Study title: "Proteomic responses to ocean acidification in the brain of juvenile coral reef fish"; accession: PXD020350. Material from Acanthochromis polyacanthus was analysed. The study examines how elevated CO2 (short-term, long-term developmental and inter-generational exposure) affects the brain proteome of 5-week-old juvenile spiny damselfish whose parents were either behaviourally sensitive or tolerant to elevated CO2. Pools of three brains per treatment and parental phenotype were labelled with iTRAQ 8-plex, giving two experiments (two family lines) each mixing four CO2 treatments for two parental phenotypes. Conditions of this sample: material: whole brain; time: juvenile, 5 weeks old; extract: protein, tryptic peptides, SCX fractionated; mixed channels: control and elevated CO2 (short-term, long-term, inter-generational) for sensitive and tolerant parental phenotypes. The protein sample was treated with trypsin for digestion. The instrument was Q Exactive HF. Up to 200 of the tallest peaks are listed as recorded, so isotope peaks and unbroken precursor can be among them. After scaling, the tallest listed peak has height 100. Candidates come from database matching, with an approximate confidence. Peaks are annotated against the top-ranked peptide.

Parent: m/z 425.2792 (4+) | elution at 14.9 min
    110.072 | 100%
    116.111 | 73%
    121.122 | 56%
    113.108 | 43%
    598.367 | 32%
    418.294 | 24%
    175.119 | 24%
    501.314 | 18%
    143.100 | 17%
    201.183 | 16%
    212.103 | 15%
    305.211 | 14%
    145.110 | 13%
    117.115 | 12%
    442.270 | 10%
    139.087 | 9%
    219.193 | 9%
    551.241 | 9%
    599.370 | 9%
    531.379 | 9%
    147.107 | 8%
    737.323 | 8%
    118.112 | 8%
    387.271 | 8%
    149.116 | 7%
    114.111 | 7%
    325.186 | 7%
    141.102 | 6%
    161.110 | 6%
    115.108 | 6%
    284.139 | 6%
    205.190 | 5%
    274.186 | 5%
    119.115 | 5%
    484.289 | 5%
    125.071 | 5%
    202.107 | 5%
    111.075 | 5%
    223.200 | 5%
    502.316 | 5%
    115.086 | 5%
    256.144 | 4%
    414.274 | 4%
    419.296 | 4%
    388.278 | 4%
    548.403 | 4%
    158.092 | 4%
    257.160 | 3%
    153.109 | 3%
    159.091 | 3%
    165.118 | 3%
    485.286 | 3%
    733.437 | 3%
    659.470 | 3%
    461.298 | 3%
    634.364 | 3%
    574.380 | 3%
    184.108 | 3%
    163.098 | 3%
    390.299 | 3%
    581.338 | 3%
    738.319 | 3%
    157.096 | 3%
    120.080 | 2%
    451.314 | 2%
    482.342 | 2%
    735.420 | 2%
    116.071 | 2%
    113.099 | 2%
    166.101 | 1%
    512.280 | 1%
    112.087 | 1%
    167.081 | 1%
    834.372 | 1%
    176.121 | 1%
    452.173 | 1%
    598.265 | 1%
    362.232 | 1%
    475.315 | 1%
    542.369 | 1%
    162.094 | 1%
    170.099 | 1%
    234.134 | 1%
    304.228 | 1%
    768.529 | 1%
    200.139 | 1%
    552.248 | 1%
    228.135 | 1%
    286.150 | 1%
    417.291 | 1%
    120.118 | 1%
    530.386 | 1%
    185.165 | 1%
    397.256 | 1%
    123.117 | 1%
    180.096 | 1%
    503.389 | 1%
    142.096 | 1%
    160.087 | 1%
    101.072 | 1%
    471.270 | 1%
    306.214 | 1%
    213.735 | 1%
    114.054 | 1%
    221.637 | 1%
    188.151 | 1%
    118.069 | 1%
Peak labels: 175.119 [y1+]; 274.186 [y2+]; 387.271 [y3+]; 501.314 [y4+]; 598.367 [y5+]; 735.420 [y6+]; 418.294 [b1+]; 531.379 [b2+]; 482.342 [b3++]; 158.092 [y1-NH3+]; 257.160 [y2-NH3+]; 484.289 [y4-NH3+]; 581.338 [y5-NH3+]; 390.299 [a1+]; 503.389 [a2+]; 184.108 [internal-PN-CO]; 200.139 [internal-NI-CO]; 212.103 [internal-PN]; 228.135 [internal-NI]; 325.186 [internal-PNI]; 110.072 [imm(H)]; 112.087 [imm(R-NH3)]; 305.211 [whole tag]; 113.108 [reporter ion]; 114.111 [reporter ion]; 115.108 [reporter ion]; 116.111 [reporter ion]; 117.115 [reporter ion]; 118.112 [reporter ion]; 119.115 [reporter ion]; 120.118 [reporter ion]; 121.122 [reporter ion]; 111.075 [imm(H) M+1]; 176.121 [y1+ M+1]; 306.214 [whole tag M+1]; 388.278 [y3+ M+1]; 419.296 [b1+ M+1]; 502.316 [y4+ M+1]; 599.370 [y5+ M+1]
Plausible peptides:
1. (itraq8)-LLK(itraq8)HPNIVR (confidence 99%)
Molecular formula: C64[13C]14H136N22[15N]2O17
Theoretical neutral mass: 1697.0926 Da
Error: -2.9 ppm
Intensity explained: 69%
Backbone bonds with an ion: 8 of 8
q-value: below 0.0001
Precursor neutral mass: 1697.088 Da
Order taken from the database: none